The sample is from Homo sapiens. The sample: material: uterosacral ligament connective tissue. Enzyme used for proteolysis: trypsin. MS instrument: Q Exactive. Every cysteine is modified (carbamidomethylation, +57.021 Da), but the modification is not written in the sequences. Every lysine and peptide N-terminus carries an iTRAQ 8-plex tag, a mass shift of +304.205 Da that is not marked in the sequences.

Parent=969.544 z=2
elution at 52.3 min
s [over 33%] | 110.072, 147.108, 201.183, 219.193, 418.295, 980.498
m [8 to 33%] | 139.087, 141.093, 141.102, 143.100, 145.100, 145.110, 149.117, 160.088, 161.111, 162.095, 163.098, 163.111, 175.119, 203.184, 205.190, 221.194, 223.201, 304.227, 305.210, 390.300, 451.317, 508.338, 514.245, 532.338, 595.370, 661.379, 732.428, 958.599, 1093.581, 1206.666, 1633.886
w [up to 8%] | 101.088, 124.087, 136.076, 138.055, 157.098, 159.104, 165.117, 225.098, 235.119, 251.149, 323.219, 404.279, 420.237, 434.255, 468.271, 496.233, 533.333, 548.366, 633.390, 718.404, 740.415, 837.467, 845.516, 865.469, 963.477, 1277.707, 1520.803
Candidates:
1) INEGFDLLHSGK - 99%
Mods: only the fixed ones
Matched intensity: 40%
Cleavages seen: 11 of 11
Neutral mass: 1937.073 Da
Explained peaks: 110.072 H immonium; 305.210 cleaved tag; 390.300 a1; 418.295 b1; 451.317 y1; 508.338 y2; 532.338 b2; 595.370 y3; 633.390 a3; 661.379 b3; 718.404 b4; 732.428 y4; 845.516 y5; 865.469 b5; 958.599 y6; 963.477 b6-17; 980.498 b6; 1093.581 b7; 1206.666 b8; 1277.707 y9; 1520.803 y11